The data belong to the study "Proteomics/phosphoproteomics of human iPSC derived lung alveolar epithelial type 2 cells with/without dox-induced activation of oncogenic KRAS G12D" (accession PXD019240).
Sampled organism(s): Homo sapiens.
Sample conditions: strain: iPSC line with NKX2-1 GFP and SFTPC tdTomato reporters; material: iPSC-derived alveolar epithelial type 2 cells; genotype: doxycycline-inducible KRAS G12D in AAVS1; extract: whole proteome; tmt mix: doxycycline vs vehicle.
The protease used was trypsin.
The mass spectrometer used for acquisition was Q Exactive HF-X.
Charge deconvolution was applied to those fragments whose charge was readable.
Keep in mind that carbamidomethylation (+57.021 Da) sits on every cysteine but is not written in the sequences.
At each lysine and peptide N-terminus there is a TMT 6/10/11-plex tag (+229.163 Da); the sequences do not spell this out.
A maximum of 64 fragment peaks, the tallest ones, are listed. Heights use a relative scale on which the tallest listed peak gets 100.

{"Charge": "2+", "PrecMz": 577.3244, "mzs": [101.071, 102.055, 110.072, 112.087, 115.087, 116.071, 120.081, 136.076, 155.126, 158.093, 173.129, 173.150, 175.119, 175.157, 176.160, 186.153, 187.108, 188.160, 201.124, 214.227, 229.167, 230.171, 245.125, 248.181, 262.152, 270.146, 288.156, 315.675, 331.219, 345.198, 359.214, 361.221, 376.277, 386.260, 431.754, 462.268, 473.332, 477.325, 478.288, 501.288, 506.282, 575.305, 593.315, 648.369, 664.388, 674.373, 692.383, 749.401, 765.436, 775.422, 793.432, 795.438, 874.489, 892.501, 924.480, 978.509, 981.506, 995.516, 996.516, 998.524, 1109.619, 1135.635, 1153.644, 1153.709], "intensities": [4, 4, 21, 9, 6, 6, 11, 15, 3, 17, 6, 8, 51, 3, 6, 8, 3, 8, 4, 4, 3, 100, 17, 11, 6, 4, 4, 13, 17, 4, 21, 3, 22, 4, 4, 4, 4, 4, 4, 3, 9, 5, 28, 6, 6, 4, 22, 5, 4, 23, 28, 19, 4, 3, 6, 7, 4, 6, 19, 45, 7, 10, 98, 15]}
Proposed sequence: EFSVTVSR
Confidence: very strong
Other candidates: nothing close
PTMs: only the fixed ones; Chemical formula: C48[13C]4H85N12[15N]O16; Calculated mass: 1152.6342 Da; Precursor mass error: +0.1 ppm; Backbone bonds with an ion: 7 of 7; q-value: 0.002; Source protein: Cytospin-B (SPECC1, Q5M775); Residues: 110-117; Protein's organism: Homo sapiens; Observed mass: 1152.634 Da
Interpreted peaks: 175.119 (y1+) | 262.152 (y2+) | 361.221 (y3+) | 462.268 (y4+) | 648.369 (y6+) | 795.438 (y7+) | 359.214 (b1+) | 506.282 (b2+) | 593.315 (b3+) | 692.383 (b4+) | 793.432 (b5+) | 892.501 (b6+) | 158.093 (y1-NH3+) | 245.125 (y2-NH3+) | 575.305 (b3-H2O+) | 674.373 (b4-H2O+) | 775.422 (b5-H2O+) | 874.489 (b6-H2O+) | 331.219 (a1+) | 478.288 (a2+) | 664.388 (a4+) | 765.436 (a5+) | 1153.644 (p+) | 270.146 (internal-SVT-H2O) | 288.156 (internal-SVT) | 102.055 (immonium E) | 112.087 (immonium R-NH3) | 120.081 (immonium F) | 230.171 (whole tag)